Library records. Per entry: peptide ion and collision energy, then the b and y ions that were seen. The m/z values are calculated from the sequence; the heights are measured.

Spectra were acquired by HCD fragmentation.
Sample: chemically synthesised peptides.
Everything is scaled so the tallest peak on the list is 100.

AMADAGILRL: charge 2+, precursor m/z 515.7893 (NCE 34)
Ion at 959.534, int. 3 y9+
Ion at 899.477, int. 1 b9+
Ion at 828.494, int. 100 y8+
Ion at 757.457, int. 51 y7+
Ion at 642.430, int. 66 y6+
Ion at 571.393, int. 44 y5+
Ion at 517.208, int. 1 b6+
Ion at 514.371, int. 7 y4+
Ion at 460.186, int. 1 b5+
Ion at 401.287, int. 12 y3+
Ion at 389.149, int. 5 b4+
Ion at 321.719, int. 1 y6++
Ion at 288.203, int. 6 y2+
Ion at 274.122, int. 6 b3+
Ion at 203.085, int. 42 b2+
Ion at 132.102, int. 1 y1+

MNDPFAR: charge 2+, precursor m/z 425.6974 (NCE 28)
Ion at 719.347, int. 35 y6+
Ion at 605.304, int. 28 y5+
Ion at 490.277, int. 100 y4+
Ion at 393.224, int. 9 y3+
Ion at 361.118, int. 11 b3+
Ion at 303.156, int. 2 y5++
Ion at 246.156, int. 4 y2+
Ion at 246.091, int. 14 b2+
Ion at 245.642, int. 7 y4++
Ion at 175.119, int. 7 y1+

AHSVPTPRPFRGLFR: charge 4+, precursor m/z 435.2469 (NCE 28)
Ion at 672.388, int. 12 y11++
Ion at 648.394, int. 1 y5+
Ion at 623.862, int. 1 y10++
Ion at 556.314, int. 4 y14+++
Ion at 521.956, int. 1 b14+++
Ion at 510.628, int. 99 y13+++
Ion at 492.293, int. 1 y4+
Ion at 481.617, int. 10 y12+++
Ion at 448.595, int. 20 y11+++
Ion at 446.761, int. 2 y7++
Ion at 435.271, int. 46 y3+
Ion at 435.239, int. 100 b12+++
Ion at 395.204, int. 1 b4+
Ion at 382.561, int. 1 y9+++
Ion at 324.701, int. 1 y5++
Ion at 322.187, int. 1 y2+
Ion at 298.177, int. 1 y7+++
Ion at 296.135, int. 2 b3+
Ion at 246.632, int. 1 b5++
Ion at 209.103, int. 29 b2+
Ion at 175.119, int. 6 y1+

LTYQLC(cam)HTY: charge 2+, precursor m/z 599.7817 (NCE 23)
Ion at 1085.472, int. 34 y8+
Ion at 1017.482, int. 3 b8+
Ion at 984.424, int. 100 y7+
Ion at 916.435, int. 5 b7+
Ion at 821.361, int. 35 y6+
Ion at 779.376, int. 2 b6+
Ion at 693.302, int. 49 y5+
Ion at 619.345, int. 8 b5+
Ion at 580.218, int. 34 y4+
Ion at 543.240, int. 11 y8++
Ion at 509.245, int. 8 b8++
Ion at 506.261, int. 13 b4+
Ion at 492.716, int. 54 y7++
Ion at 458.721, int. 2 b7++
Ion at 420.188, int. 18 y3+
Ion at 411.184, int. 3 y6++
Ion at 378.202, int. 3 b3+
Ion at 283.129, int. 8 y2+
Ion at 215.139, int. 49 b2+
Ion at 182.081, int. 5 y1+

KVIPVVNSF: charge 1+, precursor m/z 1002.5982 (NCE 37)
Ion at 775.435, int. 6 y7+
Ion at 750.487, int. 7 b7+
Ion at 662.351, int. 68 y6+
Ion at 636.444, int. 24 b6+
Ion at 537.376, int. 31 b5+
Ion at 466.230, int. 14 y4+
Ion at 438.307, int. 9 b4+
Ion at 367.161, int. 34 y3+
Ion at 341.255, int. 100 b3+
Ion at 253.118, int. 72 y2+
Ion at 228.171, int. 34 b2+
Ion at 166.086, int. 15 y1+

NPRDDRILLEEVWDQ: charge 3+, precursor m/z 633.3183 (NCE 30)
Ion at 876.439, int. 100 b14++
Ion at 867.443, int. 4 b7+
Ion at 818.926, int. 35 b13++
Ion at 725.886, int. 88 b12++
Ion at 676.352, int. 80 b11++
Ion at 611.831, int. 13 b10++
Ion at 598.258, int. 3 b5+
Ion at 547.309, int. 5 b9++
Ion at 490.767, int. 2 b8++
Ion at 483.231, int. 6 b4+
Ion at 448.183, int. 1 y3+
Ion at 434.225, int. 1 b7++
Ion at 262.103, int. 5 y2+
Ion at 147.076, int. 12 y1+

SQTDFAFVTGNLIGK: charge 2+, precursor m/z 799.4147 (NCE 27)
Ion at 1394.695, int. 2 b13+
Ion at 1382.731, int. 62 y13+
Ion at 1281.684, int. 38 y12+
Ion at 1166.657, int. 36 y11+
Ion at 1019.588, int. 79 y10+
Ion at 997.463, int. 3 b9+
Ion at 948.551, int. 100 y9+
Ion at 896.415, int. 7 b8+
Ion at 801.483, int. 68 y8+
Ion at 797.346, int. 12 b7+
Ion at 702.414, int. 76 y7+
Ion at 691.869, int. 1 y13++
Ion at 650.278, int. 17 b6+
Ion at 601.367, int. 36 y6+
Ion at 579.241, int. 15 b5+
Ion at 544.345, int. 5 y5+
Ion at 432.173, int. 22 b4+
Ion at 430.302, int. 9 y4+
Ion at 317.218, int. 18 y3+
Ion at 317.146, int. 19 b3+
Ion at 216.098, int. 82 b2+
Ion at 204.134, int. 46 y2+
Ion at 147.113, int. 7 y1+

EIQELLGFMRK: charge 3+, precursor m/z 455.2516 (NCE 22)
Ion at 864.512, int. 1 y7+
Ion at 751.428, int. 3 y6+
Ion at 638.344, int. 9 y5+
Ion at 617.852, int. 2 y10++
Ion at 613.319, int. 1 b5+
Ion at 609.321, int. 1 b10++
Ion at 581.323, int. 1 y4+
Ion at 561.310, int. 100 y9++
Ion at 500.235, int. 1 b4+
Ion at 497.281, int. 81 y8++
Ion at 434.254, int. 2 y3+
Ion at 432.760, int. 24 y7++
Ion at 376.218, int. 20 y6++
Ion at 371.193, int. 2 b3+
Ion at 319.676, int. 15 y5++
Ion at 303.214, int. 1 y2+
Ion at 291.165, int. 1 y4++
Ion at 243.134, int. 5 b2+
Ion at 217.631, int. 1 y3++
Ion at 147.113, int. 1 y1+

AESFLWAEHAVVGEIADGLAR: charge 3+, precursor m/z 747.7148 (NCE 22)
Ion at 1340.663, int. 16 b12+
Ion at 1241.595, int. 40 b11+
Ion at 1142.526, int. 24 b10+
Ion at 1021.029, int. 62 y19++
Ion at 1000.542, int. 50 y10+
Ion at 977.513, int. 15 y18++
Ion at 941.952, int. 7 b18++
Ion at 903.979, int. 27 y17++
Ion at 901.474, int. 90 y9+
Ion at 855.928, int. 10 b16++
Ion at 847.436, int. 61 y16++
Ion at 844.452, int. 21 y8+
Ion at 820.409, int. 20 b15++
Ion at 763.867, int. 50 b14++
Ion at 754.397, int. 29 y15++
Ion at 718.878, int. 6 y14++
Ion at 715.410, int. 44 y7+
Ion at 699.346, int. 13 b13++
Ion at 670.835, int. 39 b12++
Ion at 654.357, int. 7 y13++
Ion at 621.301, int. 38 b11++
Ion at 602.326, int. 100 y6+
Ion at 571.767, int. 30 b10++
Ion at 548.271, int. 20 b5+
Ion at 531.289, int. 50 y5+
Ion at 500.775, int. 30 y10++
Ion at 451.241, int. 8 y9++
Ion at 435.187, int. 8 b4+
Ion at 416.262, int. 23 y4+
Ion at 358.208, int. 10 y7++
Ion at 288.119, int. 7 b3+
Ion at 246.156, int. 7 y2+
Ion at 201.087, int. 35 b2+

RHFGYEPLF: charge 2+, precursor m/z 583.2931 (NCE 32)
Ion at 1000.500, int. 15 b8+
Ion at 887.416, int. 2 b7+
Ion at 790.363, int. 84 b6+
Ion at 661.320, int. 21 b5+
Ion at 500.754, int. 2 b8++
Ion at 498.257, int. 11 b4+
Ion at 444.212, int. 100 b7++
Ion at 441.236, int. 10 b3+
Ion at 395.685, int. 22 b6++
Ion at 376.223, int. 17 y3+
Ion at 331.164, int. 7 b5++
Ion at 294.167, int. 9 b2+
Ion at 279.170, int. 8 y2+
Ion at 249.632, int. 3 b4++
Ion at 166.086, int. 16 y1+